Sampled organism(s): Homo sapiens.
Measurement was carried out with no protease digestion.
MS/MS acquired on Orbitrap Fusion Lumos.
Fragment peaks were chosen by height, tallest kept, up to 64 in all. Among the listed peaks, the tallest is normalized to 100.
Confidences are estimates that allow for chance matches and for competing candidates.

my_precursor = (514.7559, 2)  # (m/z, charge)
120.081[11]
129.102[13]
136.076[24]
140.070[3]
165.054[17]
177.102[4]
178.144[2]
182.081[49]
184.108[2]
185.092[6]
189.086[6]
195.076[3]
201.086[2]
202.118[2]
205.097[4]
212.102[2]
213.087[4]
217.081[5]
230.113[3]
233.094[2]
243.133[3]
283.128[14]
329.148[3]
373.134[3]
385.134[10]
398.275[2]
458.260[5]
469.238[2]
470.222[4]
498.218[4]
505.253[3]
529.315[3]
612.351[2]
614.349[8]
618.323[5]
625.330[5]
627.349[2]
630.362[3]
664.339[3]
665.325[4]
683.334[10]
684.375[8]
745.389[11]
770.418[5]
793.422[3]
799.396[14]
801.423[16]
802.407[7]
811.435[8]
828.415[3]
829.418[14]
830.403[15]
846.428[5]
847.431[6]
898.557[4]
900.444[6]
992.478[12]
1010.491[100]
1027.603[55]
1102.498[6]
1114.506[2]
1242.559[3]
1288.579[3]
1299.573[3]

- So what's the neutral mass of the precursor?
  M = (m/z − 1.00728) × 2 = 1027.497 Da.

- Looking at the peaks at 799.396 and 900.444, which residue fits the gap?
  The residue mass of threonine (T) is 101.048, which matches the gap of 101.048.

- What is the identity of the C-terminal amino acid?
  Residue: tyrosine (Y).

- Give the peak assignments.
  y1 +Y (182.08); y2 +F (329.15); y5 +LKG (627.35); y6 +G (684.38); y7 +D (799.40); y8 +T (900.44); b2 +QT (230.11); b8 (847.43); b2-H2O (212.10); b2-NH3 (213.09); b4-NH3 (385.13); b5-NH3 (498.22); b6-H2O (625.33); b7-NH3 (683.33); b8-H2O (829.42); b8-NH3 (830.40); a2 (202.12); immonium F (120.08); immonium Y (136.08)

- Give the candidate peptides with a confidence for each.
  1. QTDGLKGFY (very high, 99%)
Another precursor seems to contribute: SEKLGVMTY, 2+, precursor 514.26. Ions: b2 (217.08); y2 (283.13); b4 (458.26); b6 (614.35); b7 (745.39); y7 (811.44)